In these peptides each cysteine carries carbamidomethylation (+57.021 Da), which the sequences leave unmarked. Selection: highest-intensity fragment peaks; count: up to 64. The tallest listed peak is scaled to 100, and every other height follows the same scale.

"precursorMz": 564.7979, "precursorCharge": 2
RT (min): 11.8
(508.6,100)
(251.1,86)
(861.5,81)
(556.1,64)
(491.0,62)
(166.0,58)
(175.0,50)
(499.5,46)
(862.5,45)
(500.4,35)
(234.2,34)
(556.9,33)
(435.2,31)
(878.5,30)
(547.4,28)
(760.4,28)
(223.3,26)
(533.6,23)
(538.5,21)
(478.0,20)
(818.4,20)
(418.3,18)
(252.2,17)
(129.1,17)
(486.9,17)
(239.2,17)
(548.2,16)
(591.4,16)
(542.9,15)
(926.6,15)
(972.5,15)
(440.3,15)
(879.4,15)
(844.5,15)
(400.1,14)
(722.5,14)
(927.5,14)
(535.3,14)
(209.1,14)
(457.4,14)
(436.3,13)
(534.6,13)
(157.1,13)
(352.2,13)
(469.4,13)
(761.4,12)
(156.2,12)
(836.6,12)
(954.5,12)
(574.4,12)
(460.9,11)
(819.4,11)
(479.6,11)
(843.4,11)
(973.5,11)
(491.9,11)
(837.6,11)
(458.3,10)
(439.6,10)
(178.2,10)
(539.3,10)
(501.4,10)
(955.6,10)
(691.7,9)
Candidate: LHTGERPYR, possible, 50%; or IHTGERPYR, possible, 50%
I/L variants: identical fragment masses.
Explained peaks under the best match:
157.1 y1-H2O
175.0 y1
251.1 b2
352.2 b3
435.2 y3
508.6 y8++
556.1 parent-H2O++
591.4 y4
760.4 y6-NH3
761.4 y6-NH3 M+1
878.5 y7
879.4 y7 M+1
954.5 b8

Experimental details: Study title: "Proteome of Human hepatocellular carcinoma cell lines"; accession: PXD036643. Sample species: Homo sapiens. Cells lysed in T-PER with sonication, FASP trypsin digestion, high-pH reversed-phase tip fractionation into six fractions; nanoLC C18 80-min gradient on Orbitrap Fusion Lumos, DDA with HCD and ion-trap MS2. Conditions of this sample: run type: fraction series; strain: HCCLM3; material: cultured cells; health: hepatocellular carcinoma; medium: DMEM with 10% fetal bovine serum; extract: whole-cell lysate tryptic peptides, high-pH reversed-phase fractionated; fraction: 3. The protease here was trypsin. Fragmented by HCD. Low-resolution MS/MS; allow 0.5 m/z on fragment masses.